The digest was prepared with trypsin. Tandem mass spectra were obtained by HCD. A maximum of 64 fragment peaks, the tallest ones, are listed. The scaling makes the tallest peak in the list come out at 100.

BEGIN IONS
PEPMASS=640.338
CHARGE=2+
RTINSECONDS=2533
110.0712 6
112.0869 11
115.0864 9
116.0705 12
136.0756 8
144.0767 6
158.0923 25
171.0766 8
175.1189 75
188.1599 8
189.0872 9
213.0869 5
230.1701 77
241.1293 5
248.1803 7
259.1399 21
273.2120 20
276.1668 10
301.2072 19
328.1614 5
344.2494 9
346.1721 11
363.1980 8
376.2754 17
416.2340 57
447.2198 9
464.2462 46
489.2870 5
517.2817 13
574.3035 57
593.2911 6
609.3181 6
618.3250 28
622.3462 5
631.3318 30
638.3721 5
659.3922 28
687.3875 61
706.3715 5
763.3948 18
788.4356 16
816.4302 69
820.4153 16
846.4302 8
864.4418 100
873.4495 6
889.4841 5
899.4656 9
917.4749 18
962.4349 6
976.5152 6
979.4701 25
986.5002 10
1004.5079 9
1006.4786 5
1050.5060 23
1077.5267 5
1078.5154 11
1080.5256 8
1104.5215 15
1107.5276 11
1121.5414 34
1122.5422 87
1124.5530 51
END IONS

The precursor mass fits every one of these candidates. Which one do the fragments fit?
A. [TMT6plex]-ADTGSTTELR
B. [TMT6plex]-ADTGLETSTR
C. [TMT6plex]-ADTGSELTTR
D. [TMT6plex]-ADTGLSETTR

Answer: B, [TMT6plex]-ADTGLETSTR. b and y ion matches: 9 for A, 17 for B, 11 for C and 13 for D.

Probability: 99%
Peak assignments: R-NH3 immonium = 112.0869; y1-NH3 = 158.0923; int TS-H2O = 171.0766; y1 = 175.1189; int TS = 189.0872; cleaved tag = 230.1701; y2-NH3 = 259.1399; a1 = 273.2120; y2 = 276.1668; b1 = 301.2072; y3-NH3 = 346.1721; y3 = 363.1980; b2 = 416.2340; y4-NH3 = 447.2198; y4 = 464.2462; a3 = 489.2870; b3 = 517.2817; b4 = 574.3035; y5 = 593.2911; prec-H2O^2 = 631.3318; a5 = 659.3922; b5 = 687.3875; y6 = 706.3715; y7 = 763.3948; a6 = 788.4356; b6 = 816.4302; y8-H2O = 846.4302; y8 = 864.4418; a7 = 889.4841; b7-H2O = 899.4656; b7 = 917.4749; y9-NH3 = 962.4349; a8 = 976.5152; y9 = 979.4701; b8-H2O = 986.5002; b8 = 1004.5079